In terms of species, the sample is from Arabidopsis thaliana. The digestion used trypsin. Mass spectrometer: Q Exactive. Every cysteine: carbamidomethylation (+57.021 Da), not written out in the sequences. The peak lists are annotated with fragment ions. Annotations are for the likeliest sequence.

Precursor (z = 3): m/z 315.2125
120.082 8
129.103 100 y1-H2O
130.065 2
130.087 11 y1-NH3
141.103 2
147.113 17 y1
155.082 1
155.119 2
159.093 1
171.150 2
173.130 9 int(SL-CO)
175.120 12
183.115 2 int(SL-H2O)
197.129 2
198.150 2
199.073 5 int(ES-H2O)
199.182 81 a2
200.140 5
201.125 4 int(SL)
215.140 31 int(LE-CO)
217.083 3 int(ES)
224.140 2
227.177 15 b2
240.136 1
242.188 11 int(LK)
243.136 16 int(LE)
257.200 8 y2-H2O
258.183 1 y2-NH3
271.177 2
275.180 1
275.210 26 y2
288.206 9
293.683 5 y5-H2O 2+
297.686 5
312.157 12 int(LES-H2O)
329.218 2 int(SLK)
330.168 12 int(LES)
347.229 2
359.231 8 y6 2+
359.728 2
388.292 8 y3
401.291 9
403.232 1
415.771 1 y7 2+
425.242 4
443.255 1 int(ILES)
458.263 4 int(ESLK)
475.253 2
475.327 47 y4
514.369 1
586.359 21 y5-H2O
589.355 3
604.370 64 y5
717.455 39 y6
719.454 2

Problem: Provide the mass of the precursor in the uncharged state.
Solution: 942.616 Da, from (m/z − 1.00728) × 3.

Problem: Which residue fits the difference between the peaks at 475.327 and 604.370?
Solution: The gap amounts to 129.043; the matching residue is glutamate (E) at residue mass 129.043.

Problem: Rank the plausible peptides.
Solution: IILESLKK
Confidence: 99%

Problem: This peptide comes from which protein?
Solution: Xaa-Pro dipeptidase (AT9943_LOCUS17037, A0A7G2F8D6), residues 334 to 341 (not unique: other genes encoding it, 5).

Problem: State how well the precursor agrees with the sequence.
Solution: Theory gives m/z 315.2111; the error is then +4.5 ppm.

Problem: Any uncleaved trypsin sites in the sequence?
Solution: It contains 1, located after K7.

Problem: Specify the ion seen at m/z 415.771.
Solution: The ion at m/z 415.771 is y7 2+, corresponding to the last 7 residues (ILESLKK), charge 2+.